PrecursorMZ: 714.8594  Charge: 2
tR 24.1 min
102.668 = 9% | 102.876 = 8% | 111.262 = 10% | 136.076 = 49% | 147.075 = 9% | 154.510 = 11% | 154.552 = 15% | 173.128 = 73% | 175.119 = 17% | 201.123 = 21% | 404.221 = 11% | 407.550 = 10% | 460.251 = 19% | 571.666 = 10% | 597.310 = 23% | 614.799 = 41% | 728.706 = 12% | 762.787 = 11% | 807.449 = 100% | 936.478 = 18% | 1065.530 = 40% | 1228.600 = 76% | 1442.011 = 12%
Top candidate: SIYEEPLHAVDR [high, 99%]
Formula: C63H97N17O21
Calculated mass: 1427.7045 Da
Error: -0.2 ppm
Share of listed intensity explained: 81%
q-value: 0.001
From protein: Myofilin (ANN_18569, A0ABQ8SQC6)
Measured neutral mass: 1427.704 Da
Stretches of unproven order: S1-I2, P6-L7, A9-D11
Annotation:
102.668 = 9% = unknown | 102.876 = 8% = unknown | 111.262 = 10% = unknown | 136.076 = 49% = immonium Y | 147.075 = 9% = unknown | 154.510 = 11% = unknown | 154.552 = 15% = unknown | 173.128 = 73% = a2 | 175.119 = 17% = y1 | 201.123 = 21% = b2 | 404.221 = 11% = y7^2+ | 407.550 = 10% = unknown | 460.251 = 19% = y4 | 571.666 = 10% = unknown | 597.310 = 23% = y5 | 614.799 = 41% = y10^2+ | 728.706 = 12% = unknown | 762.787 = 11% = unknown | 807.449 = 100% = y7 | 936.478 = 18% = y8 | 1065.530 = 40% = y9 | 1228.600 = 76% = y10 | 1442.011 = 12% = unknown

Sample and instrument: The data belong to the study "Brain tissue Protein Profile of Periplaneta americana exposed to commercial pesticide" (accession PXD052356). This sample is of Periplaneta americana origin. Conditions of this sample: material: brain tissue; treatment: commercial pesticide (Laxman Rekha). The digest was prepared with trypsin. Mass spectrometer: Q Exactive. Fragmentation method: HCD.